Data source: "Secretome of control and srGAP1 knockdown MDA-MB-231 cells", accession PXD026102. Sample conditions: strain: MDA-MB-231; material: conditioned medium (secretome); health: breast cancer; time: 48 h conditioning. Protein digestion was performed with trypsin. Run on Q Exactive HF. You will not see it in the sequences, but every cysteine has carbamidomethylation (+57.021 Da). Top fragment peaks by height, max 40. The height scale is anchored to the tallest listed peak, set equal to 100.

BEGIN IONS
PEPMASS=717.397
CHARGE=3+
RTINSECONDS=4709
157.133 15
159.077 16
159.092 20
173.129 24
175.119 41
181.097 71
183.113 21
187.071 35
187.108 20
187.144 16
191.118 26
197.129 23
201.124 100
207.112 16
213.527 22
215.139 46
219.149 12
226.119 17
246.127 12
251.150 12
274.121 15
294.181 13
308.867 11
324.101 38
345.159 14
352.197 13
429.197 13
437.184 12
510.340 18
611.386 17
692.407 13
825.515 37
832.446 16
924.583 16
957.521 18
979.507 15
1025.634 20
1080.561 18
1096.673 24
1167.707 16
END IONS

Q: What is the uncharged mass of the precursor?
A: Computed: 2149.169 Da. Method: (m/z − 1.00728) × 3.

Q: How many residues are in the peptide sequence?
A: It has 20 residues.

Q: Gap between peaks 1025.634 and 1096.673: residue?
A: The step is 71.039; alanine (A) has residue mass 71.037 and matches it.

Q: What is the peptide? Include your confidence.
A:
1. YCLAFASGLAATVTITHLLK (confident, 99%)

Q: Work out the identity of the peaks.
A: [(187.144, "y3++"), (324.101, "b2"), (345.159, "int CLA"), (352.197, "int ITH"), (437.184, "b3"), (510.340, "y4"), (611.386, "y5"), (825.515, "y7"), (924.583, "y8"), (1025.634, "y9"), (1096.673, "y10"), (1167.707, "y11")]

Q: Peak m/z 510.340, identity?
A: The annotation at m/z 510.340 is y4, which stands for the last 4 residues (HLLK), charge 1+.

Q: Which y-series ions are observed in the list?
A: y3, y4, y5, y7, y8, y9, y10 and y11.

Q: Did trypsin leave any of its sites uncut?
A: None were missed.

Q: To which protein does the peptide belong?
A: Cystathionine gamma-lyase (CTH, P32929), residues 83 to 102.